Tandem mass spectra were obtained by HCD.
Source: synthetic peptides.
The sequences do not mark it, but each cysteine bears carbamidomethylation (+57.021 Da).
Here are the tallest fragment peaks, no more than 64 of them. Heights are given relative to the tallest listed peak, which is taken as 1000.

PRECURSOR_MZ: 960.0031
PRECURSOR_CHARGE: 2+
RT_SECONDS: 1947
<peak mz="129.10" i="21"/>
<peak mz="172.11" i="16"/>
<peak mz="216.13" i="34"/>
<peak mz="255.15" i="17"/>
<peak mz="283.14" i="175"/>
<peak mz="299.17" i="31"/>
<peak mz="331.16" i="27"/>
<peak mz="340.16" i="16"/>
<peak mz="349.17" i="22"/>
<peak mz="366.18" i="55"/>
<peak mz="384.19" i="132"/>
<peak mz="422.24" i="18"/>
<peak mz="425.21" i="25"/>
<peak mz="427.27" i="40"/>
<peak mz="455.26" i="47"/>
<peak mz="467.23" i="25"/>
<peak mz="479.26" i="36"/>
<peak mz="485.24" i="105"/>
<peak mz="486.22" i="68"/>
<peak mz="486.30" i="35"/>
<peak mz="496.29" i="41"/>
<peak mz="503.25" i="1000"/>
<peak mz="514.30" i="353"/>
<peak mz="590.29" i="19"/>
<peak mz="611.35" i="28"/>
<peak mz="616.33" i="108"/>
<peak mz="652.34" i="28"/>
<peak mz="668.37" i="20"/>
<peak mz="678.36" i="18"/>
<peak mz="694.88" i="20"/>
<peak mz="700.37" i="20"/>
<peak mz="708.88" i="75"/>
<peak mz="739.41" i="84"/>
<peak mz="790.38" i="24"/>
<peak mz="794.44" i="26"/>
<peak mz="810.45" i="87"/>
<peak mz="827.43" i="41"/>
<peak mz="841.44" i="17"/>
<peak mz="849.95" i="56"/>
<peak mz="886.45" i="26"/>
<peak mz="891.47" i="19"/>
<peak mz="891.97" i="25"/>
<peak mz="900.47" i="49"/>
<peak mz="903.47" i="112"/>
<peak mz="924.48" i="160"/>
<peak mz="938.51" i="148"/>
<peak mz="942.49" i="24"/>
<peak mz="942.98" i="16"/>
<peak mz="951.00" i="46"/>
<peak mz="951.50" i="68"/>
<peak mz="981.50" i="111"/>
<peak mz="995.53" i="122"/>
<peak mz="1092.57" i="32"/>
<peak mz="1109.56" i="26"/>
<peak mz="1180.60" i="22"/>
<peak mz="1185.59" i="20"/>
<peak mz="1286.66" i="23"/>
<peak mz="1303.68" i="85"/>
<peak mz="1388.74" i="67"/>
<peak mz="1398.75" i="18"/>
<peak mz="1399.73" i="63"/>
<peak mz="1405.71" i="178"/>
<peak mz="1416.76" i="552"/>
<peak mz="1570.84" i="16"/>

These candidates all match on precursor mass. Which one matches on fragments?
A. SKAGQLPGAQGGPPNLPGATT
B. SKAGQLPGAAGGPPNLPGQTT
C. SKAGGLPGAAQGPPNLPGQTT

Answer: C, SKAGGLPGAAQGPPNLPGQTT. Matching b and y ions: 13 for A, 21 for B and 25 for C.

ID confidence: 0.99
Fragment annotation:
349.17 → y3
503.25 → y5
616.33 → y6
827.43 → y8
924.48 → y9
981.50 → y10
1109.56 → y11
1180.60 → y12
1405.71 → y15
216.13 → b2
514.30 → b6
611.35 → b7
668.37 → b8
739.41 → b9
810.45 → b10
938.51 → b11
995.53 → b12
1092.57 → b13
1303.68 → b15
652.34 → b15^2
1416.76 → b16
708.88 → b16^2
1570.84 → b18
849.95 → b19^2
900.47 → b20^2
331.16 → y3-18
485.24 → y5-18
486.22 → y5-17
384.19 → b5-17
496.29 → b6-18
1286.66 → b15-17
1398.75 → b16-18
1399.73 → b16-17
700.37 → b16-17^2
841.44 → b19-17^2
891.47 → b20-18^2
891.97 → b20-17^2
486.30 → a6
951.00 → p-18^2
951.50 → p-17^2
283.14 → int QGP
299.17 → int AGGL
366.18 → int GPPN
422.24 → int PPNL
425.21 → int PGAAQ
479.26 → int PNLPG